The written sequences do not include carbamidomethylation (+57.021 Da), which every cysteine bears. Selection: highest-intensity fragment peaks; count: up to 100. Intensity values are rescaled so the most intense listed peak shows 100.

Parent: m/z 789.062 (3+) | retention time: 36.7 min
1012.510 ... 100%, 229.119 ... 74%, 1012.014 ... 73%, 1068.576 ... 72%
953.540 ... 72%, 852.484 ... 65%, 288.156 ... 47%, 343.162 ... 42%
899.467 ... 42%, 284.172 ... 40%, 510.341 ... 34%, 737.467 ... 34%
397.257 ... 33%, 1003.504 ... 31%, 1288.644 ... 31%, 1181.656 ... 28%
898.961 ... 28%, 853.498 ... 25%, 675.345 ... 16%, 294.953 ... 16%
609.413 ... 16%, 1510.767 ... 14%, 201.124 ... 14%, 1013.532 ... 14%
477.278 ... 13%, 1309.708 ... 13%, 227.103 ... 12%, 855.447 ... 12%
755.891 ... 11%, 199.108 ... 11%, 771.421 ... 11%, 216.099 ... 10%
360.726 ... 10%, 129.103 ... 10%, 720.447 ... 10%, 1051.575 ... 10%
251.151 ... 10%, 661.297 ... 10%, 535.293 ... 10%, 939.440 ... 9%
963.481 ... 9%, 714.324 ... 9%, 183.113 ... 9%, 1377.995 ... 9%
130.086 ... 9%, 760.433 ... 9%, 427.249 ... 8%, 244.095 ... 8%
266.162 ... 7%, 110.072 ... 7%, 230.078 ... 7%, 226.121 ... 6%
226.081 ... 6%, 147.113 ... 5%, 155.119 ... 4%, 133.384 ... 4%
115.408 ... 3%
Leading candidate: IDNPESQANSGALDTN(deam)QVLLHK
P(correct): 95%
PTMs: deamidation on N16
Calculated monoisotopic mass: 2364.1557 Da
Intensity explained: 78%
Backbone bonds with an ion: 17 of 21
Species: Homo sapiens
Residues whose order the peaks leave open: I1-D2, Q7-A8, N9-S10, G11-A12
Annotation: 1012.510 y19++ M+1, 229.119 b2, 1012.014 y19++, 1068.576 y9, 953.540 y8, 852.484 y7, 343.162 b3, 899.467 y17++ M+1, 284.172 y2, 510.341 y4, 737.467 y6, 397.257 y3, 1003.504 y19-NH3++, 1181.656 y10, 898.961 y17++, 609.413 y5, 201.124 a2, 477.278 y8++, 1309.708 y12, 227.103 int PE, 855.447 y16++, 755.891 y14++, 199.108 int PE-CO, 216.099 int SQ, 360.726 y6-NH3++, 129.103 y1-H2O, 720.447 y6-NH3, 251.151 int LH, 963.481 y18++, 130.086 y1-NH3, 244.095 int N(deam)Q, 266.162 y2-H2O, 110.072 Imm-H, 230.078 int DN, 147.113 y1

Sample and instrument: The biological source of the sample is Homo sapiens. Protease: trypsin. Fragmentation type: HCD.